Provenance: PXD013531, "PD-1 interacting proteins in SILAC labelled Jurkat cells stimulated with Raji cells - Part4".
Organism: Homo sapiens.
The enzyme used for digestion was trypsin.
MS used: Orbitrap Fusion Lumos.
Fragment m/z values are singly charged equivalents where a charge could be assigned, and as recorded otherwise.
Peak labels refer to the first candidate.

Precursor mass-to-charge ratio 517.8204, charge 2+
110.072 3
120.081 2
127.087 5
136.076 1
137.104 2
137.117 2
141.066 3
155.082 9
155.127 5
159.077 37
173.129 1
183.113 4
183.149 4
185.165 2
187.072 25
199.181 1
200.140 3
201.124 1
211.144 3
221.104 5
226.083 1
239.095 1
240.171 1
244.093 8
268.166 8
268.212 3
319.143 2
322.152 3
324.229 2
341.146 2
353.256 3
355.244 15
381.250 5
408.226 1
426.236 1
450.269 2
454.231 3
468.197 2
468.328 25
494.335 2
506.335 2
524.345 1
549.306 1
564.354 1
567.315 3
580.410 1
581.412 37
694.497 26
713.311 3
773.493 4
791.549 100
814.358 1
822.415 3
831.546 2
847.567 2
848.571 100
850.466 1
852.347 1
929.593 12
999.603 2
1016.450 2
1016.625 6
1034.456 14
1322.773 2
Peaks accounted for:
* 155.127 = y1 +K[+8.0142]
* 268.212 = y2 +L
* 355.244 = y3 +S
* 468.328 = y4 +I
* 581.412 = y5 +L
* 694.497 = y6 +L
* 791.549 = y7 +P
* 848.571 = y8 +G
* 187.072 = b2 +DA
* 244.093 = b3 +G
* 341.146 = b4 +P
* 454.231 = b5 +L
* 567.315 = b6 +L
* 137.117 = y1-H2O
* 831.546 = y8-NH3
* 226.083 = b3-H2O
* 549.306 = b6-H2O
* 159.077 = a2
* 426.236 = a5
* 127.087 = internal GP-CO
* 155.082 = internal GP
* 173.129 = internal IS-CO
* 183.113 = internal IS-H2O
* 183.149 = internal PL-CO
* 201.124 = internal IS
* 211.144 = internal PL
* 268.166 = internal GPL
* 324.229 = internal PLL
* 381.250 = internal GPLL
* 524.345 = internal PLLIS
Possible peptides:
* DAGPLLISLK[+8.0142] [99%]
Formula: C41[13C]6H83N9[15N]2O14; Error: -0.0 ppm; Explained intensity: 82%; Organism: Homo sapiens